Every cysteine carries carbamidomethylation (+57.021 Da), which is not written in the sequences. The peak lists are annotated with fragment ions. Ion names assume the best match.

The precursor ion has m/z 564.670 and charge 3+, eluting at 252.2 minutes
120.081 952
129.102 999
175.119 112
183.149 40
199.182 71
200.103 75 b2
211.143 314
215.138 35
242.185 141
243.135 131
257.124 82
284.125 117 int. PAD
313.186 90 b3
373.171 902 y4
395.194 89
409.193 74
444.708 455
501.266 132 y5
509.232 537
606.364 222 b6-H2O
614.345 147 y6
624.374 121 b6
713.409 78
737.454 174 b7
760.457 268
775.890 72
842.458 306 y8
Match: QALPITLLEVLKPADA, high
Calculated mass: 1690.9869 Da
Intensity explained: 34%
Cleavages seen: 8 of 15
Species: Pseudomonas putida
Measured neutral mass: 1690.988 Da

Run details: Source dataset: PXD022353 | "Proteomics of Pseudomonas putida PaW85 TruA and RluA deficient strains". The sample analysed here came from Pseudomonas putida KT2440. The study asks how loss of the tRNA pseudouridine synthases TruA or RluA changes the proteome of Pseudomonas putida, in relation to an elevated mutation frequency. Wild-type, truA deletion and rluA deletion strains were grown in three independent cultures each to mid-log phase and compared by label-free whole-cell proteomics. Sample details: strain: PaW85 (KT2440 isogenic); material: whole cells; genotype: truA deletion; medium: M9 glucose + casamino acids; time: mid-log phase. The proteins had been digested by trypsin. The experiment used LTQ Orbitrap XL as its mass spectrometer.